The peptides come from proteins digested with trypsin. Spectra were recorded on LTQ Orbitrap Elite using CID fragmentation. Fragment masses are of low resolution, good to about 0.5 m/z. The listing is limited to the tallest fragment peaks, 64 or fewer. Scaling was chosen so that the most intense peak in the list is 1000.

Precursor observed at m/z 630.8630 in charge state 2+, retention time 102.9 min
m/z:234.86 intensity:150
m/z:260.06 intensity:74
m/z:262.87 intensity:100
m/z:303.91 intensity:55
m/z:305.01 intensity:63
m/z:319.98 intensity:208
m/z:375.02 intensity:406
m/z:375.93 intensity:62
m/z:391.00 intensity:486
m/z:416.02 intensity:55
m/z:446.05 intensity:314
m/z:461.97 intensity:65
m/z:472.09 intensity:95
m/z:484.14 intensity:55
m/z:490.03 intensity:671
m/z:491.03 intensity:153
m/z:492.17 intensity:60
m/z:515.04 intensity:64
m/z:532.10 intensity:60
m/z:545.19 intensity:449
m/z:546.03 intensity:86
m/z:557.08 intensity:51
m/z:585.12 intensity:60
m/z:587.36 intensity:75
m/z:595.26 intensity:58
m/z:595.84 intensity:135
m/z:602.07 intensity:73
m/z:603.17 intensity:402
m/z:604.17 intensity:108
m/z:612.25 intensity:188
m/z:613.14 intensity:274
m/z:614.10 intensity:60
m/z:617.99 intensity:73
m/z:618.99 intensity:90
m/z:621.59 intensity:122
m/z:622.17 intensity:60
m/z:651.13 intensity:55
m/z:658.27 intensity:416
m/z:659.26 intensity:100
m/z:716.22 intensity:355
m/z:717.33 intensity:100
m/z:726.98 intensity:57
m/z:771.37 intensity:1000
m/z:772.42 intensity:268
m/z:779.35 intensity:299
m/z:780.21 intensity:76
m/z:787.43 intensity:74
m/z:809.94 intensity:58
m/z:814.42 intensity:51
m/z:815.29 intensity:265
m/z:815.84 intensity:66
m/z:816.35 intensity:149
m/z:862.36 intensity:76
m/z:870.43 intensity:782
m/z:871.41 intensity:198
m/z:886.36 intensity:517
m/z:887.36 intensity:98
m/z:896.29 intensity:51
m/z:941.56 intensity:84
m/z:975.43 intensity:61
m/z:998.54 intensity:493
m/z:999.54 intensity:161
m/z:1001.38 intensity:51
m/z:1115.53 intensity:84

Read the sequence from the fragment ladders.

The neutral mass calculated from the precursor m/z 630.8630 and charge 2+ is 1259.711 Da.

y series, C-terminal residue first, counted from water plus a proton (19.018):
y2 260.06: +241.04 = a gap consistent with K/Q + L/I
y3 375.02: +114.96 = D
y4 446.05: +71.03 = A
y5 545.19: +99.14 = V
y6 658.27: +113.08 = L/I
y7 771.37: +113.10 = L/I
y8 870.43: +99.06 = V
y9 941.56: +71.13 = A
y10 998.54: +56.98 = G
Subtract the last y ion from the whole peptide (MH+): 262.18 = a gap consistent with D + F, or D + M(+15.99), or M + M, or V + Y

b ions, from the N-terminus, starting at a proton (1.007):
b2 262.87: +261.86 = a gap consistent with D + F, or D + M(+15.99), or M + M, or V + Y
b3 319.98: +57.11 = G
b4 391.00: +71.02 = A
b5 490.03: +99.03 = V
b6 603.17: +113.14 = L/I
b7 716.22: +113.05 = L/I
b8 815.29: +99.07 = V
b9 886.36: +71.07 = A
b10 1001.38: +115.02 = D
From the end of the b ladder to the whole peptide (MH+, less water): 241.33 = a gap consistent with K/Q + L/I

The steps fix [gap 261.86]GAVLLVAD[gap 241.04], where a mass stands for residues that they leave open. Each L may be isoleucine.

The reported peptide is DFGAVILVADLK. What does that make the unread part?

261.86: DF, 262.095 by calculation
241.04: LK, 241.179 by calculation
Peptide mass: 1259.713 Da (calculated).

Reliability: 0.99
Ion assignments:
234.86	a2
260.06	y2
262.87	b2
319.98	b3
375.02	y3
375.93	y3 M+1
391.00	b4
446.05	y4
472.09	b5-H2O
490.03	b5
491.03	b5 M+1
545.19	y5
546.03	y5 M+1
585.12	b6-H2O
603.17	b6
604.17	b6 M+1
621.59	precursor-H2O 2+
658.27	y6
659.26	y6 M+1
716.22	b7
717.33	b7 M+1
771.37	y7
772.42	y7 M+1
787.43	a8
815.29	b8
870.43	y8
871.41	y8 M+1
886.36	b9
887.36	b9 M+1
941.56	y9
998.54	y10
999.54	y10 M+1
1001.38	b10